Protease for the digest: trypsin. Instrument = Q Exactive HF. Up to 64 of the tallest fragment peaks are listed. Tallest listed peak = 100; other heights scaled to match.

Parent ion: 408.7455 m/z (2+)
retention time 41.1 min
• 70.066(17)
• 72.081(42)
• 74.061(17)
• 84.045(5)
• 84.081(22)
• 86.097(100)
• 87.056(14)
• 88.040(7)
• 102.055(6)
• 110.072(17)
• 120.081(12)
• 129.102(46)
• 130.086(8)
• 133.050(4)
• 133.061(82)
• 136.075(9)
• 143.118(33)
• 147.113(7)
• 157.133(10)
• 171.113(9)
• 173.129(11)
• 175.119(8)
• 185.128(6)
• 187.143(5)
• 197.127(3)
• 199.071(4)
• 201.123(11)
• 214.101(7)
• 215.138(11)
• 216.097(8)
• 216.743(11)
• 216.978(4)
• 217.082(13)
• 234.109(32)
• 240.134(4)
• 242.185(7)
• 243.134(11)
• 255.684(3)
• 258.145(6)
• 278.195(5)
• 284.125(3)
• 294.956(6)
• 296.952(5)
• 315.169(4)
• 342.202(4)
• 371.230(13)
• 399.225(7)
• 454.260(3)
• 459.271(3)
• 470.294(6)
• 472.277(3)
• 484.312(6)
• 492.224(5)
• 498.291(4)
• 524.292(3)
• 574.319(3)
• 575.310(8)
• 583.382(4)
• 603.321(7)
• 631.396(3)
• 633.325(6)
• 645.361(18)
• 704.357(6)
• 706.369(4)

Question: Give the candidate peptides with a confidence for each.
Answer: KIEIGEK
Chance of being right: 0.90
Runners-up: LKELEGK (0.10)
The evidence is split between these peptides.

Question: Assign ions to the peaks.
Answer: 147.113 (y1), 575.310 (y5), 242.185 (b2), 371.230 (b3), 484.312 (b4), 129.102 (y1-H2O), 130.086 (y1-NH3), 258.145 (y2-H2O), 315.169 (y3-H2O), 84.045 (Imm-E-H2O), 84.081 (Imm-K-NH3), 86.097 (Imm-L/I), 102.055 (Imm-E)